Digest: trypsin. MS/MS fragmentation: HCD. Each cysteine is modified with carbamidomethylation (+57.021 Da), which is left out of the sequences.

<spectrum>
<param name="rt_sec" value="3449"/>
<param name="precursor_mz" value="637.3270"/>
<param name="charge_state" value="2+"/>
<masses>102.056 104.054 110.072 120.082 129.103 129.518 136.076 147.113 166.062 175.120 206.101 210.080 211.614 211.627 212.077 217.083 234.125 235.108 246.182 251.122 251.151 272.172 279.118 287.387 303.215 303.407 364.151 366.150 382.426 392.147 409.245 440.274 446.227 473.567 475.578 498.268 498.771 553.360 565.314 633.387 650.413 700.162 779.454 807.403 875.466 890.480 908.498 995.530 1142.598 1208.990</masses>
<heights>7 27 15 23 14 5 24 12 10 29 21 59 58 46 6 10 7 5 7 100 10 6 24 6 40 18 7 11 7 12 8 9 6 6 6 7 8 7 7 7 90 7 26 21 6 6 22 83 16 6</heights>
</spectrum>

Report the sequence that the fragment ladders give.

In neutral form, the 2+ precursor at m/z 637.3270 has a mass of 1272.639 Da.

y-ion ladder, read starting at the C-terminus, from H2O plus a proton (19.018):
y1 175.120: +156.102 = R
y2 303.215: +128.095 = K
y3 440.274: +137.059 = H
y4 553.360: +113.086 = L/I
y5 650.413: +97.053 = P
y6 779.454: +129.041 = E
y7 908.498: +129.044 = E
y8 995.530: +87.032 = S
y9 1142.598: +147.068 = F
Going from the last y ion to the whole peptide (MH+): 131.05 = M

With a proton (1.007) as the starting point, the b ladder from the N-terminus reads:
b2 279.118: +278.111 = a gap, perhaps F + M
b3 366.150: +87.032 = S

MFSEEPIHKR matches; calculated mass 1272.628 Da. The masses do not tell L from I, so that choice is not read from the ladders.

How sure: 0.99
What each peak is: 102.06 immonium E; 104.05 immonium M; 110.07 immonium H; 120.08 immonium F; 175.12 y1; 217.08 int. SE; 235.11 int. FS; 251.12 a2; 251.15 int. IH; 279.12 b2; 303.22 y2; 364.15 int. FSE; 366.15 b3; 440.27 y3; 498.27 y8^2; 498.77 y8^2 iso1; 553.36 y4; 633.39 y5-NH3; 650.41 y5; 779.45 y6; 890.48 y7-H2O; 908.50 y7; 995.53 y8; 1142.60 y9